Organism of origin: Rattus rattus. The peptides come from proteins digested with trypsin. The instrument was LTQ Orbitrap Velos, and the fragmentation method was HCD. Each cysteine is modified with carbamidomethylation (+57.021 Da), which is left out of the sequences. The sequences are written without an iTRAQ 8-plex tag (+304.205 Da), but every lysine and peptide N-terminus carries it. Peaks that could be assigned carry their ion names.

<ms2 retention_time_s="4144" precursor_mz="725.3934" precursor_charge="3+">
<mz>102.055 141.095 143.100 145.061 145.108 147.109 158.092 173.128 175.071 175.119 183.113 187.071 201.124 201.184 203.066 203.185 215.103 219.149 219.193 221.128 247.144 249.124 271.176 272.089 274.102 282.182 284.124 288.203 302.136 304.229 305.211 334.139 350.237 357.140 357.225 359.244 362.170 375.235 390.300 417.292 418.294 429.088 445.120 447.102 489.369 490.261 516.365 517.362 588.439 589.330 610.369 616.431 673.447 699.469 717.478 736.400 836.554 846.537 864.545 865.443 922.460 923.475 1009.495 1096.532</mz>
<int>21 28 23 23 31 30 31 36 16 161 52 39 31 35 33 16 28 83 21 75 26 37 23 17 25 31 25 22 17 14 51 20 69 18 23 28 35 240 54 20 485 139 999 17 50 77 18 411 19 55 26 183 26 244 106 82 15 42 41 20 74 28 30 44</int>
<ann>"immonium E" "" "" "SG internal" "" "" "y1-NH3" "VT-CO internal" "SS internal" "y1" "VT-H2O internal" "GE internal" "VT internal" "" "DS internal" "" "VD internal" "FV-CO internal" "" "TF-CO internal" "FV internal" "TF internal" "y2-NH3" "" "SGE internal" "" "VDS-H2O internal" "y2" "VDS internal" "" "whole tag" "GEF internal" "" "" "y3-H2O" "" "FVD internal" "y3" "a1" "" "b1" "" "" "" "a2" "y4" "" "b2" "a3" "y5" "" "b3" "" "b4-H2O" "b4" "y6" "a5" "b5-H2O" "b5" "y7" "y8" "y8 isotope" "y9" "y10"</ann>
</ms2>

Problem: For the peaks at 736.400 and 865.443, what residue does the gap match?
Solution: The residue mass of glutamate (E) is 129.043, which matches the gap of 129.043.

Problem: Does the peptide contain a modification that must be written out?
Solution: None.

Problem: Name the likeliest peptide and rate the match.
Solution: LVVTFVDSSGEFVDSIR, high

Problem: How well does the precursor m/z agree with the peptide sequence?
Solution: The m/z should be 725.3931 in theory, so the error is +0.5 ppm.

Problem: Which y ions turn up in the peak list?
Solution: y1, y2, y3, y4, y5, y6, y7, y8, y9 and y10.

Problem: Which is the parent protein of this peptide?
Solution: Cartilage intermediate layer protein 2 (Cilp2, D3ZE05, Rattus norvegicus), residues 547 to 563.